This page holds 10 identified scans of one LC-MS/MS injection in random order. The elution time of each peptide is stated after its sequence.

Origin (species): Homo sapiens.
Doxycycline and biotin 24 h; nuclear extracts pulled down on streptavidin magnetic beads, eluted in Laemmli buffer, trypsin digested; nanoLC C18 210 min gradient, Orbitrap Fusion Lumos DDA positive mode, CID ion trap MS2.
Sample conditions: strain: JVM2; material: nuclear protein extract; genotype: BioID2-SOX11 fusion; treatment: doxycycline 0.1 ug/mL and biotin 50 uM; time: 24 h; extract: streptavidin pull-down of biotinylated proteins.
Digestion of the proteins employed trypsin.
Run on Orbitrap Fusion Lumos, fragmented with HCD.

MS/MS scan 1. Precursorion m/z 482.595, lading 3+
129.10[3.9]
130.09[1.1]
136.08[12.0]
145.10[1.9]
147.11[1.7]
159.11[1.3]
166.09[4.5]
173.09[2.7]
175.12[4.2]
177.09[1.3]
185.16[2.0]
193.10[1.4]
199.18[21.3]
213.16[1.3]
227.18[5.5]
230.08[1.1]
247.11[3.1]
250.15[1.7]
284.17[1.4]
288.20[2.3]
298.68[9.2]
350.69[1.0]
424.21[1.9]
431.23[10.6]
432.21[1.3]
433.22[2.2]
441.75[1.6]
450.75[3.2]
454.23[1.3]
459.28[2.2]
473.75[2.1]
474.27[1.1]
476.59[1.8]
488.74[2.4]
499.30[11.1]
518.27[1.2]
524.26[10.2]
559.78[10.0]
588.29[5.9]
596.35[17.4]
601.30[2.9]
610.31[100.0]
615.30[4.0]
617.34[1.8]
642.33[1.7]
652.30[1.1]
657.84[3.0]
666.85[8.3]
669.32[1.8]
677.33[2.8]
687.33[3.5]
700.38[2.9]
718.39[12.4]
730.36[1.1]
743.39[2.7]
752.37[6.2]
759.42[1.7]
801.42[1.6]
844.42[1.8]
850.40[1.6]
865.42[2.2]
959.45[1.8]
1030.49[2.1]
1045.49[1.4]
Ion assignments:
- y1+, 175.12
- y3+, 459.28
- y7++, 431.23
- y8++, 488.74
- y9++, 524.26
- y10++, 559.78
- y11++, 610.31
- y12++, 666.85
- b2+, 227.18
- y5-NH3+, 642.33
- y7-NH3+, 844.42
- y8-NH3+, 959.45
- y9-NH3+, 1030.49
- y11-H2O++, 601.30
- y12-H2O++, 657.84
- a2+, 199.18
- p-H2O+++, 476.59
- int(TA-CO), 145.10
- int(TA), 173.09
Best hit: LITAADTTAEQRR, 99%
Likely also present: VM[Oxidation]TVSFHK/2 at m/z 482.75, with y1+ 147.11, b2+ 247.11, y2+ 284.17, y4+ 518.27, y5+ 617.34, y6+ 718.39, y7+ 865.42
tR = 12.6 min

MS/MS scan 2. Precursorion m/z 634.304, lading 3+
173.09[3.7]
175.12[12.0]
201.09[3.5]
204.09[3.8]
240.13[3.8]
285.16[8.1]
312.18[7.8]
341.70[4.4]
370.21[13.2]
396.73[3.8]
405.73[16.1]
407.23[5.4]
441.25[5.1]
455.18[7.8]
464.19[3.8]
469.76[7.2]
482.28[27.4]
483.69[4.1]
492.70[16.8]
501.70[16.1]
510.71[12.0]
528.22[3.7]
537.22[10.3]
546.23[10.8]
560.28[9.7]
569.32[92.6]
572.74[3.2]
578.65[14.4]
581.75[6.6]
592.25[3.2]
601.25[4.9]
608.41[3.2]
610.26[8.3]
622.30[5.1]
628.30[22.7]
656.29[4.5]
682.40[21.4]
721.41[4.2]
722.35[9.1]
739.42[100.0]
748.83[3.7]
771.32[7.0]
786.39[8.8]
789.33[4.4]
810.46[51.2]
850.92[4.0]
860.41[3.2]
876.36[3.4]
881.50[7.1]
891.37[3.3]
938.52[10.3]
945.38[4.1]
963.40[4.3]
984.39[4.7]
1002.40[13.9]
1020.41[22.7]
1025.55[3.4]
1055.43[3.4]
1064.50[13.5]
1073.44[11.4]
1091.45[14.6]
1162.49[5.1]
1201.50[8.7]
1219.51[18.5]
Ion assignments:
- y1+, 175.12
- y2+, 312.18
- y4+, 482.28
- y5+, 569.32
- y5++, 285.16
- y6+, 682.40
- y6++, 341.70
- y7+, 739.42
- y7++, 370.21
- y8+, 810.46
- y8++, 405.73
- y9+, 881.50
- y9++, 441.25
- y10+, 938.52
- y10++, 469.76
- y11+, 1025.55
- y15++, 722.35
- y16++, 786.39
- y17++, 850.92
- b2+, 201.09
- b7+, 789.33
- b8+, 876.36
- b9+, 963.40
- b10+, 1020.41
- b10++, 510.71
- b11+, 1091.45
- b11++, 546.23
- b12+, 1162.49
- b12++, 581.75
- b13+, 1219.51
- b13++, 610.26
- y7-H2O+, 721.41
- y8-H2O++, 396.73
- b6-H2O+, 656.29
- b7-H2O+, 771.32
- b9-H2O+, 945.38
- b10-H2O+, 1002.40
- b10-H2O++, 501.70
- b11-H2O+, 1073.44
- b11-H2O++, 537.22
- b12-H2O++, 572.74
- b13-H2O+, 1201.50
- b13-H2O++, 601.25
- a2+, 173.09
- p-H2O+++, 628.30
Best hit: EAEKSEDSSGAAGLSGLHR, 99%
tR = 15.0 min

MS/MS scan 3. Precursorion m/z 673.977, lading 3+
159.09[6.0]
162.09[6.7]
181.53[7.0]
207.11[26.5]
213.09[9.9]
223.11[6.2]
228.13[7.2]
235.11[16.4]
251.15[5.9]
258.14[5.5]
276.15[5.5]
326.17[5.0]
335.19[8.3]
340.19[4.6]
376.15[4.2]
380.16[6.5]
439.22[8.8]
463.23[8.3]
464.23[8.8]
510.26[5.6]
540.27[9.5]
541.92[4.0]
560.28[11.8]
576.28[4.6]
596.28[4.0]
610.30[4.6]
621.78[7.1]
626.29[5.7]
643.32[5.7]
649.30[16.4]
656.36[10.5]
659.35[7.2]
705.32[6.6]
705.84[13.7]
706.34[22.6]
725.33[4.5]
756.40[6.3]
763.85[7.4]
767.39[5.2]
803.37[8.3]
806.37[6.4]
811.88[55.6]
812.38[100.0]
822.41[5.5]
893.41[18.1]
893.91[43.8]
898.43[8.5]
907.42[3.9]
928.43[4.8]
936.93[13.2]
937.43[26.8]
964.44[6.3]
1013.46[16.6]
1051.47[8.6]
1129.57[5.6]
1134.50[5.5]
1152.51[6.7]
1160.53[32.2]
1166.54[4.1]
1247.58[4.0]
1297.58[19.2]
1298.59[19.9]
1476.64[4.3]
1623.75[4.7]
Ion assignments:
- y2+, 276.15
- y3+, 439.22
- y4+, 540.27
- y6+, 767.39
- y7+, 898.43
- y8+, 1013.46
- y9+, 1160.53
- y10+, 1297.58
- y10++, 649.30
- y11++, 705.84
- y13++, 811.88
- y14++, 893.41
- y15++, 936.93
- b2+, 235.11
- y2-H2O+, 258.14
- b3-H2O+, 380.16
- b6-H2O+, 705.32
- a2+, 207.11
- int(PDI), 326.17
- int(YPD), 376.15
- int(PDIH), 463.23
- int(PDIHF), 610.30
- int(PDIHFD), 725.33
- y11++ M+1, 706.34
- y13++ M+1, 812.38
- y15++ M+1, 937.43
- y10+ M+1, 1298.59
Best hit: FSYPDIHFDMNLTYEK, 99%
tR = 65.0 min

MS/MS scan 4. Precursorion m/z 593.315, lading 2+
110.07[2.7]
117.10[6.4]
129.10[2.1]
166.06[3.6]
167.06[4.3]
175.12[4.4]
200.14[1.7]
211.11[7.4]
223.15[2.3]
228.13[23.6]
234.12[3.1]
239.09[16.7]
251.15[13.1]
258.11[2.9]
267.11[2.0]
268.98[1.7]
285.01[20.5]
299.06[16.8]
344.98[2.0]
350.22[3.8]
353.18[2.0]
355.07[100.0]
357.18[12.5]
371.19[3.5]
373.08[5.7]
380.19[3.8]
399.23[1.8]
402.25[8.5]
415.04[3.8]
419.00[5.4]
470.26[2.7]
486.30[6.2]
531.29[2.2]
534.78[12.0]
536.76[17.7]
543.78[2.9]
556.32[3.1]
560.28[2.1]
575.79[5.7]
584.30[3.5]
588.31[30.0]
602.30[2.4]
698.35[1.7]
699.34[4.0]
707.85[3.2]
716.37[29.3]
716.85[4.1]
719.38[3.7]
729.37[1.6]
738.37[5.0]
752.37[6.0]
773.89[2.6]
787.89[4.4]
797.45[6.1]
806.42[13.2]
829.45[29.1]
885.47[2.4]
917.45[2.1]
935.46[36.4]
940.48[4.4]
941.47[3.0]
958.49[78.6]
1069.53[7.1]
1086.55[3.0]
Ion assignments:
- y1+, 175.12
- y4+, 402.25
- y5+, 531.29
- y6+, 588.31
- y7+, 716.37
- y8+, 829.45
- y9+, 958.49
- y10+, 1086.55
- y10++, 543.78
- b2+, 228.13
- b3+, 357.18
- b4+, 470.26
- y7-H2O+, 698.35
- y7-NH3+, 699.34
- y9-H2O+, 940.48
- y9-NH3+, 941.47
- y10-NH3+, 1069.53
- y10-H2O++, 534.78
- b2-NH3+, 211.11
- a2+, 200.14
- int(QE), 258.11
- int(QEL-H2O), 353.18
- int(QEL), 371.19
Best hit: VQELQGEGGIR, 99%
Likely also present: LHESYGNPLR/2 at m/z 593.30, with b2+ 251.15, b3+ 380.19, y5+ 556.32, y6+ 719.38, y7+ 806.42, y8+ 935.46
tR = 18.6 min

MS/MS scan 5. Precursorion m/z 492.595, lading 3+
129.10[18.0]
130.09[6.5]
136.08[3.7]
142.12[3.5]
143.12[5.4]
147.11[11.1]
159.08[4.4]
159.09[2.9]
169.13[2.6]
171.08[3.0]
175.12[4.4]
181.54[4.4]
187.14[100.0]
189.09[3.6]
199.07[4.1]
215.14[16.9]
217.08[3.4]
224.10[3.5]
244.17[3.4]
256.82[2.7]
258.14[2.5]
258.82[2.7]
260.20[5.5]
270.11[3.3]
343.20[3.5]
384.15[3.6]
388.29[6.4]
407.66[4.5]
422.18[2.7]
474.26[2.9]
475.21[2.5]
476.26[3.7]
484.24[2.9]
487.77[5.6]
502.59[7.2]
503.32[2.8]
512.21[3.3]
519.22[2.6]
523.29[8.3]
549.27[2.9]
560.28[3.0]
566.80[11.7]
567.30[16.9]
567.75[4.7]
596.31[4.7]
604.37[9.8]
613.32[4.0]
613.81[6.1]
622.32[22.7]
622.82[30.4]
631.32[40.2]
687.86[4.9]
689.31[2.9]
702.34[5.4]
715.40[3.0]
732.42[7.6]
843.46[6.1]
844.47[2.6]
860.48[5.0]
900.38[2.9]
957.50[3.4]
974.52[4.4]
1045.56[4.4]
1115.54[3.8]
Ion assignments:
- y1+, 147.11
- y2+, 260.20
- y3+, 388.29
- y4+, 503.32
- y5+, 604.37
- y6+, 732.42
- y7+, 860.48
- y8+, 974.52
- y8++, 487.77
- y9+, 1045.56
- y9++, 523.29
- y10++, 566.80
- y11++, 631.32
- y12++, 687.86
- b2+, 215.14
- y1-H2O+, 129.10
- y1-NH3+, 130.09
- y6-NH3+, 715.40
- y7-NH3+, 843.46
- y8-NH3+, 957.50
- y11-H2O++, 622.32
- b5-H2O+, 484.24
- a2+, 187.14
- int(SA), 159.08
- int(ES-CO), 189.09
- int(ES-H2O), 199.07
- int(ES), 217.08
- y11-H2O++ M+1, 622.82
Best hit: TIESANQQTDKLK, 99%
tR = 9.3 min

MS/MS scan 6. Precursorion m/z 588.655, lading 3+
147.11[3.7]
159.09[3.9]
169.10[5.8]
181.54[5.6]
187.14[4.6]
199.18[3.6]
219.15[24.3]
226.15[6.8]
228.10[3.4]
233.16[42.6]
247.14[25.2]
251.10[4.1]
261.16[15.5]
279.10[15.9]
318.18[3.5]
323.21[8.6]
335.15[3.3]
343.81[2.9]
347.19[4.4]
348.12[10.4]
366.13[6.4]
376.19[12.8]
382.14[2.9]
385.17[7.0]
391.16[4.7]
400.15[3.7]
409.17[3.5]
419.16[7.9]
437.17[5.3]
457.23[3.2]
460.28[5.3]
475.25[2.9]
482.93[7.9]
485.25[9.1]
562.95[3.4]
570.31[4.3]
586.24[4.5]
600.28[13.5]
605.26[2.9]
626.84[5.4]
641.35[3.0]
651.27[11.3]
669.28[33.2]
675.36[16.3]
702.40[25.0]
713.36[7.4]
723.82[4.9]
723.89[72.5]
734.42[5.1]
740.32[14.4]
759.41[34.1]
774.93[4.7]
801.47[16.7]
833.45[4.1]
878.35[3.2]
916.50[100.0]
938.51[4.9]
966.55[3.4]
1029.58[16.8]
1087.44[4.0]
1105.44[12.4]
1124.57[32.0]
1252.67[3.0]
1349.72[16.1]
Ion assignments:
- y3+, 485.25
- y4+, 600.28
- y5+, 713.36
- y9+, 1124.57
- y10+, 1252.67
- y10++, 626.84
- y11+, 1349.72
- y11++, 675.36
- y12++, 723.89
- y12+++, 482.93
- y13++, 759.41
- b2+, 247.14
- b3+, 318.18
- b9+, 938.51
- a2+, 219.15
- int(PPK), 323.21
Best hit: VFAPPKPSNILDYFR, 99%
tR = 72.9 min

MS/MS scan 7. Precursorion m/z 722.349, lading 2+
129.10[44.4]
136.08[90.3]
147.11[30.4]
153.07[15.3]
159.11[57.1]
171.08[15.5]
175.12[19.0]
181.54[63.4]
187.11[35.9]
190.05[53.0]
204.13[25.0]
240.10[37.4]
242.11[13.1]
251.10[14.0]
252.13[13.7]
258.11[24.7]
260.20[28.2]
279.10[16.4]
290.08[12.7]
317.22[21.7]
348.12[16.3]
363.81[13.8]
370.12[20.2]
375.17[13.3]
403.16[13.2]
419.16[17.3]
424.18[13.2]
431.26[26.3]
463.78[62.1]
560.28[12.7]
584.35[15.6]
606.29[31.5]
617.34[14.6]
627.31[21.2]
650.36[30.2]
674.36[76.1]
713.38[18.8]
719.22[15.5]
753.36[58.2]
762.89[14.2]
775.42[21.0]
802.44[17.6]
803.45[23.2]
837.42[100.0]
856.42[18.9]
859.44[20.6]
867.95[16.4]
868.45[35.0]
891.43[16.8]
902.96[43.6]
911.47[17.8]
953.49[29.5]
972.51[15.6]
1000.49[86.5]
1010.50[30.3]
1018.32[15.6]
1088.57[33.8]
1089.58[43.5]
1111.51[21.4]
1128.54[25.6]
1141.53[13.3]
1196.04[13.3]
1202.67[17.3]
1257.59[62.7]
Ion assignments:
- y1+, 147.11
- y2+, 204.13
- y3+, 317.22
- y4+, 431.26
- y5+, 617.34
- y6+, 674.36
- y7+, 837.42
- y8+, 1000.49
- y9+, 1128.54
- y10+, 1257.59
- b2+, 187.11
- y1-H2O+, 129.10
- y9-NH3+, 1111.51
- a2+, 159.11
- immonium Y, 136.08
Best hit: SVEQYYGWNIGK, 99%
tR = 49.5 min

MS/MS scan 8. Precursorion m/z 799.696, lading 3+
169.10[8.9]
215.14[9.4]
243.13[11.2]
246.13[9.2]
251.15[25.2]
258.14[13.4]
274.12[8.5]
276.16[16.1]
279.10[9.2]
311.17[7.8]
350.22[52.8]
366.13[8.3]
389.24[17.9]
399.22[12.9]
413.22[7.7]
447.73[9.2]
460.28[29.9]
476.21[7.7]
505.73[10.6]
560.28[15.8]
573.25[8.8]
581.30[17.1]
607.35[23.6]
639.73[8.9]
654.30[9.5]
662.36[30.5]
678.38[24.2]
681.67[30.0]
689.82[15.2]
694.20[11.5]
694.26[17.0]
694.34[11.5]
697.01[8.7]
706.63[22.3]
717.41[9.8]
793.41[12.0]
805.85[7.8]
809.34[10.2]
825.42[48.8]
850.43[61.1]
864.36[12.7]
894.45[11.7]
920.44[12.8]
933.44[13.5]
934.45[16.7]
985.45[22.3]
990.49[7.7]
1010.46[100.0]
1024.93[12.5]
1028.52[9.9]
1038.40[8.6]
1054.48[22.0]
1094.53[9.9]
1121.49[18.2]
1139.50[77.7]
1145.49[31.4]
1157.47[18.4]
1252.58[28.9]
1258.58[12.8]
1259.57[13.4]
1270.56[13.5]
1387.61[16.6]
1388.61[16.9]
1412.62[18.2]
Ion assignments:
- y2+, 276.16
- y3+, 389.24
- y4+, 460.28
- y5+, 607.35
- y6+, 678.38
- y7+, 793.41
- y8+, 850.43
- y9+, 1010.46
- y9++, 505.73
- y10+, 1139.50
- y11+, 1252.58
- y12+, 1412.62
- b2+, 251.15
- b3+, 350.22
- b7+, 662.36
- b8+, 825.42
- b8++, 413.22
- b9+, 985.45
- b10+, 1145.49
- b10++, 573.25
- b11+, 1258.58
- b12+, 1387.61
- y2-H2O+, 258.14
- y10-H2O+, 1121.49
- int(PA), 169.10
- int(LE-CO), 215.14
- int(LE), 243.13
- int(C[Carbamidomethyl]L-CO), 246.13
- int(C[Carbamidomethyl]L), 274.12
- int(PASGY), 476.21
- b12+ M+1, 1388.61
Best hit: IHVPASGYC[Carbamidomethyl]C[Carbamidomethyl]LEC[Carbamidomethyl]GDAFALEK, 99%
tR = 50.2 min

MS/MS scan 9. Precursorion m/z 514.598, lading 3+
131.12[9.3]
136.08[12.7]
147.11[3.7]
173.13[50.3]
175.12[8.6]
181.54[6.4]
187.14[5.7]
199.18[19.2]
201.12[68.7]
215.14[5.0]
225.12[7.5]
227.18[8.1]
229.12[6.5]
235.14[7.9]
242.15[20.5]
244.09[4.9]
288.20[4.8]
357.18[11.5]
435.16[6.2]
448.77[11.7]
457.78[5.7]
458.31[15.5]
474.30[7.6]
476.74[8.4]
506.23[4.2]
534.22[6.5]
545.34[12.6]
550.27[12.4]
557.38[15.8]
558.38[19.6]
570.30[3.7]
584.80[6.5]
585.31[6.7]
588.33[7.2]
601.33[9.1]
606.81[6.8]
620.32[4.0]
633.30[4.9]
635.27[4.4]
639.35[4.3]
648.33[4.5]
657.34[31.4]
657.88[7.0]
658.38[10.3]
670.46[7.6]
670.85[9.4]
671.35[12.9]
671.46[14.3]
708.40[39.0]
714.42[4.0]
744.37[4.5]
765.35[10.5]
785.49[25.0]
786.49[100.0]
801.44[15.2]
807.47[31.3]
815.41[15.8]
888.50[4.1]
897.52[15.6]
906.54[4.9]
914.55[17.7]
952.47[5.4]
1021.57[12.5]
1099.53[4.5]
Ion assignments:
- y1+, 147.11
- y6+, 744.37
- y7+, 815.41
- y8+, 952.47
- y8++, 476.74
- y9+, 1099.53
- y9++, 550.27
- y10++, 606.81
- y11++, 657.34
- b2+, 229.12
- y11-H2O++, 648.33
- a2+, 201.12
Best hit: DITLFHAMDTLHK, 99%
Likely also present: IQDIVGILR/2 at m/z 513.82, with y1+ 175.12, b2+ 242.15, y2+ 288.20, b3+ 357.18, y4+ 458.31, y5+ 557.38, y6+ 670.46, y7+ 785.49
tR = 52.4 min

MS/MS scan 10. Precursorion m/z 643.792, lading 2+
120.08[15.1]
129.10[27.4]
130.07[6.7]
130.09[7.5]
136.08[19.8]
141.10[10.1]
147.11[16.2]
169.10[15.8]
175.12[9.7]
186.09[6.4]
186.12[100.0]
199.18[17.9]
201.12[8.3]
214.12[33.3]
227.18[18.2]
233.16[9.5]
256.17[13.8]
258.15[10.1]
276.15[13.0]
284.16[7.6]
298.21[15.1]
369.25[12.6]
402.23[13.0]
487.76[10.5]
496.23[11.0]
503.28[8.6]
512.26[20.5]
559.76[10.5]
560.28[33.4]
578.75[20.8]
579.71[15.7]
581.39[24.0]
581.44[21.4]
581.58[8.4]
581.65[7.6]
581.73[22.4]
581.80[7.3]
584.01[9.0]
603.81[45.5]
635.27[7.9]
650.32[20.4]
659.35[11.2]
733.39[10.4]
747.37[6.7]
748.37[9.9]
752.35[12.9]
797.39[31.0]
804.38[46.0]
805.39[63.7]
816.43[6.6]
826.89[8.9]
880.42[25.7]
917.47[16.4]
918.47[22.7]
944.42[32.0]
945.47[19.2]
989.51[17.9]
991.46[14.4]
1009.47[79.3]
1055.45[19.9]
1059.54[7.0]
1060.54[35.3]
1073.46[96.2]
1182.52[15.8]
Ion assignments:
- y1+, 147.11
- y2+, 276.15
- y4+, 503.28
- y5+, 650.32
- y6+, 797.39
- y7+, 944.42
- y8+, 1073.46
- b2+, 214.12
- y1-H2O+, 129.10
- y1-NH3+, 130.09
- y2-H2O+, 258.15
- y6-CH4SO+, 733.39
- y7-CH4SO+, 880.42
- y8-CH4SO+, 1009.47
- y8-H2O+, 1055.45
- a2+, 186.12
- p-NH3++, 635.27
- immonium F, 120.08
Best hit: NVEM[Oxidation]FM[Oxidation]NIEK, 99%
tR = 27.5 min